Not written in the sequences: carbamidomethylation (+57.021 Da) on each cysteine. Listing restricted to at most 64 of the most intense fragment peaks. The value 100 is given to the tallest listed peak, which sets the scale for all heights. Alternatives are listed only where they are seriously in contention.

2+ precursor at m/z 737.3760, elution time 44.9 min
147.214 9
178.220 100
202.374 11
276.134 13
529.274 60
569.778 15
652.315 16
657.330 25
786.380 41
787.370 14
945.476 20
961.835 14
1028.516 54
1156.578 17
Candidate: GLFQK[GG]EQPAGER
How sure: firm, 99%
Elemental formula: C63H100N20O21
Calculated monoisotopic mass: 1472.7372 Da
Intensity explained: 64%
Backbone bonds with an ion: 6 of 11
Protein's organism: Homo sapiens
Observed mass: 1472.737 Da
Order not shown by the fragments: G1-L2, P8-R12
Peak labels:
FQ internal	276.13
y5	529.27
y9-H2O 2+	569.78
y10 2+	652.32
y6	657.33
y7	786.38
b7	945.48
y8	1028.52
y9	1156.58

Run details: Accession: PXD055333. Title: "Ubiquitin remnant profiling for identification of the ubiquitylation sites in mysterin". The sample comes from Homo sapiens. Sample details: strain: HEK293T; material: cells; genotype: mysterin RZ finger mutant (H4509A) overexpression; extract: K-ε-GG ubiquitin remnant peptide enrichment. The digesting enzyme was trypsin. The measurements used Orbitrap Fusion Lumos as the mass spectrometer and HCD for fragmentation.